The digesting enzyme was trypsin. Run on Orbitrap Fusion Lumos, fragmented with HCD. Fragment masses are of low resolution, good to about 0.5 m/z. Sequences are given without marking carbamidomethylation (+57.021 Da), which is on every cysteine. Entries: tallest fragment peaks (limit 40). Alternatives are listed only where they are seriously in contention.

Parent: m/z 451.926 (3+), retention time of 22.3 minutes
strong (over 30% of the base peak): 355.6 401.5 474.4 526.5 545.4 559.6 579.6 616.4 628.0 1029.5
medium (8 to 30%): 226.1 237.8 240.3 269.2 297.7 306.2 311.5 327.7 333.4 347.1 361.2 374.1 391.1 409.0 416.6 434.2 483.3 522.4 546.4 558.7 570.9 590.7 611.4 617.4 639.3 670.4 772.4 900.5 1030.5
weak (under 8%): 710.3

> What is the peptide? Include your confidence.
* VPKEQGVAALWR [0.99]

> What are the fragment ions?
* 237.8 = y3(2+)
* 361.2 = y2
* 474.4 = y3
* 545.4 = y4
* 546.4 = y4 iso1
* 579.6 = y10(2+)
* 590.7 = b11(2+)
* 616.4 = y5
* 617.4 = y5 iso1
* 628.0 = y11(2+)
* 639.3 = b6
* 710.3 = a7
* 772.4 = y7
* 900.5 = y8
* 1029.5 = y9
* 1030.5 = y9 iso1

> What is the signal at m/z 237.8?
The m/z 237.8 peak is y3(2+), meaning the last 3 residues (LWR), charge 2+.

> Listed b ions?
b6 and b11.